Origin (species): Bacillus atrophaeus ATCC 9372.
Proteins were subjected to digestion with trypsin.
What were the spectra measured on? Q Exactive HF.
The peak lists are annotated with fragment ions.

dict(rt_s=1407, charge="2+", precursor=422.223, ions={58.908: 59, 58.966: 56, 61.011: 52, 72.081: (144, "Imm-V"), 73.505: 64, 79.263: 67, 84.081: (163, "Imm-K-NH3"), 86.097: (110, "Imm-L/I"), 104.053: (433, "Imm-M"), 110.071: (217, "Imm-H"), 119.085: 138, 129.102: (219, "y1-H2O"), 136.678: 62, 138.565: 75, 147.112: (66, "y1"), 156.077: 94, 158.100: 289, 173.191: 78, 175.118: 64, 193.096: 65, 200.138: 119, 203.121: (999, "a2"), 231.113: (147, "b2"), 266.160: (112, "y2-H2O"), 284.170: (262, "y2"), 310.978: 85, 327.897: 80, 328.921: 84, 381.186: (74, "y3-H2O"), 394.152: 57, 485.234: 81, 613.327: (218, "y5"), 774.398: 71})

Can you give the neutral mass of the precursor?
A neutral mass of 842.431 Da follows from (m/z − 1.00728) × 2.

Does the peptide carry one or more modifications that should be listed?
No, none to report.

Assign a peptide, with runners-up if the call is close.
MVTLDHK [high]